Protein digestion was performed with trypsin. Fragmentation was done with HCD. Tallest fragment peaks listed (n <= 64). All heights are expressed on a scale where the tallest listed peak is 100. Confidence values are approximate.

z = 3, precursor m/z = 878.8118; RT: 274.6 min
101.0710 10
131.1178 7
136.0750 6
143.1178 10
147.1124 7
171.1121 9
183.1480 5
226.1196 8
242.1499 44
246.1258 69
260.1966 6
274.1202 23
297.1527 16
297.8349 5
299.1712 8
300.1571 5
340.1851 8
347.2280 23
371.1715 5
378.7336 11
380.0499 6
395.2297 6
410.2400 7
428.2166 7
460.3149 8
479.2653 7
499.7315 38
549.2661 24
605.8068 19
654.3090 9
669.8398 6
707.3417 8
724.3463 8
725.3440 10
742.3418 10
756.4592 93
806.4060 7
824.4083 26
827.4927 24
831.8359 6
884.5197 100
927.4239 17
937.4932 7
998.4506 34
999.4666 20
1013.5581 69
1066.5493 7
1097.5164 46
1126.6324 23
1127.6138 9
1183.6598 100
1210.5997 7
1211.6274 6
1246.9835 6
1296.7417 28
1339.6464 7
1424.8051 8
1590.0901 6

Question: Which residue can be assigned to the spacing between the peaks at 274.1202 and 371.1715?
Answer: Difference 97.0513, in line with proline (P) (residue mass 97.0528).

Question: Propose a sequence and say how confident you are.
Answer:
1. C(+57.02)LPLEEGQAVLQLGIEGAPQALSIK, probability 0.99

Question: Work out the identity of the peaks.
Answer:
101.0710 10 imm. Q
131.1178 7 unknown
136.0750 6 unknown
143.1178 10 int AV-28
147.1124 7 y(1)
171.1121 9 int AV
183.1480 5 unknown
226.1196 8 int PQ
242.1499 44 int LQ
246.1258 69 a(2)
260.1966 6 y(2)
274.1202 23 b(2)
297.1527 16 int APQ
297.8349 5 unknown
299.1712 8 int QAV
300.1571 5 unknown
340.1851 8 int PLE
347.2280 23 y(3)
371.1715 5 b(3)
378.7336 11 y(7)^2
380.0499 6 unknown
395.2297 6 unknown
410.2400 7 int PQAL
428.2166 7 unknown
460.3149 8 y(4)
479.2653 7 unknown
499.7315 38 unknown
549.2661 24 unknown
605.8068 19 unknown
654.3090 9 int PLEEGQ
669.8398 6 unknown
707.3417 8 unknown
724.3463 8 unknown
725.3440 10 unknown
742.3418 10 b(6)
756.4592 93 y(7)
806.4060 7 unknown
824.4083 26 unknown
827.4927 24 y(8)
831.8359 6 unknown
884.5197 100 y(9)
927.4239 17 b(8)
937.4932 7 unknown
998.4506 34 b(9)
999.4666 20 unknown
1013.5581 69 y(10)
1066.5493 7 unknown
1097.5164 46 b(10)
1126.6324 23 y(11)
1127.6138 9 unknown
1183.6598 100 y(12)
1210.5997 7 b(11)
1211.6274 6 unknown
1246.9835 6 unknown
1296.7417 28 y(13)
1339.6464 7 unknown
1424.8051 8 y(14)
1590.0901 6 unknown

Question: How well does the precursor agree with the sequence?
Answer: From the calculated m/z, 878.8106, an error of +1.4 ppm follows.

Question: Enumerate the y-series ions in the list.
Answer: y1, y2, y3, y4, y7, y8, y9, y10, y11, y12, y13 and y14.